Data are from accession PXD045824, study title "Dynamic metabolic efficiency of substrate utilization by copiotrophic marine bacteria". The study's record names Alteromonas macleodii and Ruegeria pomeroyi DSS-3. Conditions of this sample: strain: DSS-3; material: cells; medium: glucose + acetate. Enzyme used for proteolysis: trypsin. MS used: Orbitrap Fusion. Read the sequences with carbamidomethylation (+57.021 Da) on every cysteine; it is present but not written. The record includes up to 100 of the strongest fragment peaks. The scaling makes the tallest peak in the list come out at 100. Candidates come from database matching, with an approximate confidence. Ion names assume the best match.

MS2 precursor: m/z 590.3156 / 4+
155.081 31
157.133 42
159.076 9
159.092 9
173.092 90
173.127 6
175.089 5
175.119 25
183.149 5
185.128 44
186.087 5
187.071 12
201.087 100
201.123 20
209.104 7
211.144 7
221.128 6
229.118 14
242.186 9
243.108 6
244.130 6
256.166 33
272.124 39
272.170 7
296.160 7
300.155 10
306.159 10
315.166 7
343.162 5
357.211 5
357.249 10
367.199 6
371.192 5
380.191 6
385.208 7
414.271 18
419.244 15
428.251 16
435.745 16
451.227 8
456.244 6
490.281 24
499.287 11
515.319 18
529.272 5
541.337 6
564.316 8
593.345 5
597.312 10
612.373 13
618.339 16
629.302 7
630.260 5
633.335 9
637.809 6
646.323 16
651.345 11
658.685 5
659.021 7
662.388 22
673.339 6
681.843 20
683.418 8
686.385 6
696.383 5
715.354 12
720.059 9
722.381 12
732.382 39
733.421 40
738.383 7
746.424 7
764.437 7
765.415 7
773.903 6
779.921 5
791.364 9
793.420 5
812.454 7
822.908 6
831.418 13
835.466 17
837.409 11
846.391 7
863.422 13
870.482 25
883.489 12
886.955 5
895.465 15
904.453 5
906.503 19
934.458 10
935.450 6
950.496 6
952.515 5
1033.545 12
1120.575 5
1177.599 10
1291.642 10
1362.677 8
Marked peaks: 357.249 y3 +PLK, 414.271 y4 +G, 515.319 y5 +T, 662.388 y6 +F, 733.421 y7 +A, 870.482 y8 +H, 435.745 y8++, 1033.545 y9 +Y, 1120.575 y10 +S, 1177.599 y11 +G, 1291.642 y12 +N, 646.323 y12++, 1362.677 y13 +A, 681.843 y13++, 738.383 y14++ +L, 773.903 y15++ +A, 831.418 y16++ +D, 895.465 y17++ +K, 597.312 y17+++, 658.685 y19+++ +AL, 696.383 y20+++ +L, 720.059 y21+++ +A, 201.087 b2 +AE, 272.124 b3 +A, 385.208 b4 +L, 456.244 b5 +A, 812.454 b8 +LKD, 883.489 b9 +A, 242.186 y2-H2O, 637.809 y12-NH3++, 822.908 y16-NH3++, 886.955 y17-NH3++, 367.199 b4-H2O, 490.281 b10-NH3++, 173.092 a2, 244.130 a3, 357.211 a4, 428.251 a5, 155.081 int. GP, 157.133 int. AL-CO, 159.076 int. TG, 183.149 int. PL-CO, 185.128 int. AL, 186.087 int. AN, 187.071 int. DA, 209.104 int. HA, 211.144 int. PL, 243.108 int. ANG, 256.166 int. ALA, 300.155 int. DAL, 315.166 int. KDA, 371.192 int. DALA, 659.021 y19+++ M+1
Interpretation: AEALALKDALANGSYHAFTGPLK, 99%
Modifications: none
Calculated mass: 2357.2379 Da
Error: -2.0 ppm
Explained intensity: 66%
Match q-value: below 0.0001
Observed mass: 2357.233 Da
Stretches of unproven order: A1-E2, P21-K23